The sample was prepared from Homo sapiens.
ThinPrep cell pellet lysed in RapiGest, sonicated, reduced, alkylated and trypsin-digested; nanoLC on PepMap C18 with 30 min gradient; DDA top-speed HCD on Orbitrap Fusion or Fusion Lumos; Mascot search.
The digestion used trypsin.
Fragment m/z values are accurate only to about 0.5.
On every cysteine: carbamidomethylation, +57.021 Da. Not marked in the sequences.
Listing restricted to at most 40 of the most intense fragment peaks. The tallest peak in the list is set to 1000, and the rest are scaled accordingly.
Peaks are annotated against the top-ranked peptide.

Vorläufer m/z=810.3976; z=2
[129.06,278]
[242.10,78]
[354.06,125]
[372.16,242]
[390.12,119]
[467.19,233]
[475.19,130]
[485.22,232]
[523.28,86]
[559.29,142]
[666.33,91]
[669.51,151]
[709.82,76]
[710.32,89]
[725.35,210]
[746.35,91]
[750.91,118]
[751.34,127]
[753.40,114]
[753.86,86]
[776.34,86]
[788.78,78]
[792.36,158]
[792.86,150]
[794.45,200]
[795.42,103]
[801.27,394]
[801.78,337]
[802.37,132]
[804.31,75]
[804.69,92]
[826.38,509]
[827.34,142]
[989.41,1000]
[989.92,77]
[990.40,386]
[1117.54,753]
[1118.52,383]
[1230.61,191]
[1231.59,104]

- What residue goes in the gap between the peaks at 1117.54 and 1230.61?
  A difference of 113.07 is observed; it matches leucine or isoleucine (L/I), residue mass 113.08.

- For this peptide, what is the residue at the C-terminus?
  Arginine, R.

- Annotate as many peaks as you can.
  523.28  y5
725.35  y7 +TT
826.38  y8 +T
989.41  y9 +Y
1117.54  y10 +K
559.29  y10++
1230.61  y11 +I
666.33  y12++ +T
710.32  y13++ +S
753.40  y14++ +S
390.12  b5
794.45  b8 +IKY
372.16  b5-H2O
485.22  b6-H2O
776.34  b8-H2O
475.19  a6
801.27  prec-H2O++
795.42  b8 isotope
827.34  y8 isotope
1118.52  y10 isotope
1231.59  y11 isotope

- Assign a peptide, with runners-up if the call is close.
  * GGSSTIKYTTTSSSSR | very strong, 99%

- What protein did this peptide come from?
  Keratin, type II cytoskeletal 6A (KRT6A, P02538), residues 544 to 559 (shared; other genes: 2).

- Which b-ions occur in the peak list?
  b5 and b8.